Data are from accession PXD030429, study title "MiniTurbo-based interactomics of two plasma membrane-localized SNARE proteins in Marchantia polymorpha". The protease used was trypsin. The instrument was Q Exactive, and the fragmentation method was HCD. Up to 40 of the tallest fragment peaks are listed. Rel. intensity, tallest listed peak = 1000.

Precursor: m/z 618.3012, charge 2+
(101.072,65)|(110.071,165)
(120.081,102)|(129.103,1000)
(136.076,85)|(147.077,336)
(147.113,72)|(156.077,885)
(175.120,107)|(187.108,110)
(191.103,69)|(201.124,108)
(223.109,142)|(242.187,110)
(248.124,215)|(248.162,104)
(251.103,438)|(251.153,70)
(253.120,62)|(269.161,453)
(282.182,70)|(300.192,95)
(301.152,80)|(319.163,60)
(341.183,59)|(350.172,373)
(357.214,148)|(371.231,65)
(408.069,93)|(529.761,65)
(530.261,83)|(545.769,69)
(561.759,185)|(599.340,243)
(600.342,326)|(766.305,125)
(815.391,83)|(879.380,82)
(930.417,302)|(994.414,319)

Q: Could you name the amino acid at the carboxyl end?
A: R (arginine).

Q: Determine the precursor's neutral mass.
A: The value is 1234.588 Da, the product of (m/z − 1.00728) and 2.

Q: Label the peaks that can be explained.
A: 175.120 [y(1)] | 766.305 [y(6)] | 994.414 [y(8)] | 561.759 [y(9)^2] | 242.187 [b(2)] | 357.214 [b(3)] | 599.340 [b(5)] | 815.391 [y(7)-CH4SO] | 930.417 [y(8)-CH4SO] | 529.761 [y(9)-CH4SO^2] | 530.261 [y(9)-CH4SO^2 M+1]

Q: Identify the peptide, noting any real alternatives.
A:
1. IKDIEDEM[Oxidation]AR - 99%